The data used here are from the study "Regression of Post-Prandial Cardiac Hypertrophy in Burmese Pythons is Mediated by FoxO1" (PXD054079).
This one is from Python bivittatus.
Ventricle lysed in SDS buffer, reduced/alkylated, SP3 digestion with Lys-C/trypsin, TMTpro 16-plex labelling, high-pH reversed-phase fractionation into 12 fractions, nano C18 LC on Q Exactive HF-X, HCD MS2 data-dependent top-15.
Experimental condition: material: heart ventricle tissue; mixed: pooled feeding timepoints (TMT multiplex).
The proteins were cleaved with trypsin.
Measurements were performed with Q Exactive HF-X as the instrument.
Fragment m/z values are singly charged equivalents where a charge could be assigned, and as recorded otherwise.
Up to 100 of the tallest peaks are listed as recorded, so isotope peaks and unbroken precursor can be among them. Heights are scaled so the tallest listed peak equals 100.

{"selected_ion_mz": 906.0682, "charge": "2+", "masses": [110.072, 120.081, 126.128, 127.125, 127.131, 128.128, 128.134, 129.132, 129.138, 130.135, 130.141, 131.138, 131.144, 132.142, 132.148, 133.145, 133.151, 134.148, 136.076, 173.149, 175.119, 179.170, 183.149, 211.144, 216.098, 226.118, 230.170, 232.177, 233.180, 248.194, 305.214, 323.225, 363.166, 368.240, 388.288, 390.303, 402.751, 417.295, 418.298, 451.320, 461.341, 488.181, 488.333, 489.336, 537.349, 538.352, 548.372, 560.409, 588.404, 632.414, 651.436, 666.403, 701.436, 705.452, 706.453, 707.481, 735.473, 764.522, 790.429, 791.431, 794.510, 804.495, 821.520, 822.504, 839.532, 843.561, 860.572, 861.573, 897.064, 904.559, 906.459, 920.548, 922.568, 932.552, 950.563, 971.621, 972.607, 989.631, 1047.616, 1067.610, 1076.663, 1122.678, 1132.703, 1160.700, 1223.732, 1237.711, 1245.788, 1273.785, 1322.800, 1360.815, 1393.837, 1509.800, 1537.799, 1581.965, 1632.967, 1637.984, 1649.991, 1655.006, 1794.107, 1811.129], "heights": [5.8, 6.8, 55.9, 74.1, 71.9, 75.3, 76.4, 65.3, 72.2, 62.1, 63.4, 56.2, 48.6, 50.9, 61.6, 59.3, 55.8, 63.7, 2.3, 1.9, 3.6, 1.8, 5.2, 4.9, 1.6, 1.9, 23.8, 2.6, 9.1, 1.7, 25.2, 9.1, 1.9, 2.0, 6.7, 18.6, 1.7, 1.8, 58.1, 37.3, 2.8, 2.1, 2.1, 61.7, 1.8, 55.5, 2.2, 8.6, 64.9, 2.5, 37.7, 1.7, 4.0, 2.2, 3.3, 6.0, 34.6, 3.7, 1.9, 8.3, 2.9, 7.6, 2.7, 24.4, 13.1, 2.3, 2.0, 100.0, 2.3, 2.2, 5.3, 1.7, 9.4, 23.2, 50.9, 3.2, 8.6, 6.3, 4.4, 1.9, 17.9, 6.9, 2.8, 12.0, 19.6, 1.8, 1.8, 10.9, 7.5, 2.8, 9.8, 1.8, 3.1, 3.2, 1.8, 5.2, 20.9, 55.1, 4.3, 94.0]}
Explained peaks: 120.081 [immonium F] | 126.128 [reporter ion] | 127.125 [reporter ion] | 127.131 [reporter ion] | 128.128 [reporter ion] | 128.134 [reporter ion] | 129.132 [reporter ion] | 129.138 [reporter ion] | 130.135 [reporter ion] | 130.141 [reporter ion] | 131.138 [reporter ion] | 131.144 [reporter ion] | 132.142 [reporter ion] | 132.148 [reporter ion] | 133.145 [reporter ion] | 133.151 [reporter ion] | 134.148 [reporter ion] | 183.149 [internal PI-28] | 211.144 [internal PI] | 216.098 [internal SQ] | 226.118 [internal QP] | 305.214 [tag ion] | 363.166 [internal FSQ] | 390.303 [a1] | 418.298 [b1] | 451.320 [y1] | 461.341 [a2] | 489.336 [b2] | 538.352 [y2] | 560.409 [a3] | 588.404 [b3] | 651.436 [y3] | 707.481 [a4] | 735.473 [b4] | 764.522 [y4] | 794.510 [a5] | 804.495 [b5-18] | 822.504 [b5] | 843.561 [y5-18] | 861.573 [y5] | 897.064 [precursor-18^2] | 922.568 [a6] | 932.552 [b6-18] | 950.563 [b6] | 971.621 [y6-18] | 972.607 [y6-17] | 989.631 [y6] | 1047.616 [b7] | 1076.663 [y7] | 1132.703 [a8] | 1160.700 [b8] | 1223.732 [y8] | 1245.788 [a9] | 1273.785 [b9] | 1322.800 [y9] | 1360.815 [b10] | 1393.837 [y10] | 1811.129 [precursor]
Likeliest peptide: [TMTpro]-LAVFSQPIISK[TMTpro]
ID confidence: 99%
Share of listed intensity explained: 89%
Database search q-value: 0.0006
Residues whose order the peaks leave open: none